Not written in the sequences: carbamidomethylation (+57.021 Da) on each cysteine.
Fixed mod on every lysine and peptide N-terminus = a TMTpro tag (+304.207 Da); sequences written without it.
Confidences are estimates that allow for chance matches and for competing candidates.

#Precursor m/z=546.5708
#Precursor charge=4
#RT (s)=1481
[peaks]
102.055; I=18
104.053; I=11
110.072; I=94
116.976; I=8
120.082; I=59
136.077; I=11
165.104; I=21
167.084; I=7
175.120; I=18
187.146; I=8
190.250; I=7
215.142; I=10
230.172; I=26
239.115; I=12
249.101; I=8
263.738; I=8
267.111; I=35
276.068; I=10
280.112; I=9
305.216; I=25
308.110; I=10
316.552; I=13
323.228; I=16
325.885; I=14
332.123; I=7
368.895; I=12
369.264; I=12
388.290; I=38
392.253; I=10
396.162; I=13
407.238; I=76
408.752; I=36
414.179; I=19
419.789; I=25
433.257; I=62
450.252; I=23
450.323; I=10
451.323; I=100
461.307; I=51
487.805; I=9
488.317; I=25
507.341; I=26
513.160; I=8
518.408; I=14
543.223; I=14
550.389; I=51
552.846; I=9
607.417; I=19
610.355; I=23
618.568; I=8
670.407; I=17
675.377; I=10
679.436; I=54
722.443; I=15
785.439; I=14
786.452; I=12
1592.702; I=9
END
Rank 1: KTHEDELDGVK (prob. 99%)
Elemental formula: C77[13C]21H162N18[15N]6O30
Precursor mass error: +5.7 ppm
Backbone bonds with an ion: 10 of 10
Taxon: Mus musculus
Precursor neutral mass: 2182.254 Da
Residues the ladder does not order: none
Peak identities: y1+ = 451.323, Imm-H = 110.072, b5+++ = 407.238, y2+ = 550.389, b2++ = 419.789, b3++ = 488.317, whole tag = 305.216, b5++ = 610.355, b6+++ = 450.252, y3+ = 607.417, Imm-E = 102.055, y4+ = 722.443, b3+++ = 325.885, b1++ = 369.264, b4+++ = 368.895, b4++ = 552.846

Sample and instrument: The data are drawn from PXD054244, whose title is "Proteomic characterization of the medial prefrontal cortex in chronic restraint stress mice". Species sampled: Mus musculus. Sample conditions: material: medial prefrontal cortex. For digestion, trypsin was used. Acquisition was done on Orbitrap Fusion Lumos.